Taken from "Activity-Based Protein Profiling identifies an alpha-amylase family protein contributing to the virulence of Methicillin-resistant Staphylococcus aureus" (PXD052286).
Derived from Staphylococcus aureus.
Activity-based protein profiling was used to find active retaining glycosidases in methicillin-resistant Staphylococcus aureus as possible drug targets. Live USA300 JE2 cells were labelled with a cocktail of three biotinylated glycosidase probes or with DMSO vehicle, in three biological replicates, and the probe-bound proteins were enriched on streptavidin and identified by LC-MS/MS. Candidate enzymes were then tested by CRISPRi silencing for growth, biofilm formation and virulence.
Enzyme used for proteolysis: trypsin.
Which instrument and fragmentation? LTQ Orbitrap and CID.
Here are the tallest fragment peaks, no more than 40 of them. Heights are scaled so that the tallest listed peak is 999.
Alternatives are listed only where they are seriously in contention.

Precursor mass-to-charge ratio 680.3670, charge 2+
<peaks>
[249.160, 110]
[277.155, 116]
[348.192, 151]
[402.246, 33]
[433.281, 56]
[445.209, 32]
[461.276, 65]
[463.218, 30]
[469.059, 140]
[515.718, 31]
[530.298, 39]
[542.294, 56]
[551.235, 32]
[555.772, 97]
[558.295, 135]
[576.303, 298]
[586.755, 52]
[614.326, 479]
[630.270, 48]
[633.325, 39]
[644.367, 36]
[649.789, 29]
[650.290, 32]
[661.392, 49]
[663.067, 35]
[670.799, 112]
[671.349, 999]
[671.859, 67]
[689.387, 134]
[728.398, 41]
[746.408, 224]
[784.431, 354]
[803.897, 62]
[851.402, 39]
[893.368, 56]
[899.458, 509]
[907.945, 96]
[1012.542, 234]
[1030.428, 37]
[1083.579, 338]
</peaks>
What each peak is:
m/z 402.246: y3 +NIR
m/z 614.326: y5 +PD
m/z 671.349: y6 +G
m/z 784.431: y7 +L
m/z 899.458: y8 +D
m/z 1012.542: y9 +L
m/z 1083.579: y10 +A
m/z 542.294: y10++
m/z 277.155: b2 +YL
m/z 348.192: b3 +A
m/z 461.276: b4 +L
m/z 576.303: b5 +D
m/z 689.387: b6 +L
m/z 746.408: b7 +G
m/z 558.295: b5-H2O
m/z 728.398: b7-H2O
m/z 249.160: a2
m/z 433.281: a4
m/z 661.392: a6
m/z 671.859: precursor-NH3++
Proposed sequence: YLALDLGPDNIR
Conf.: 0.99
Mods: none
Molecular formula: C61H98N16O19
Monoisotopic mass: 1358.7194 Da
Error: +0.0 ppm
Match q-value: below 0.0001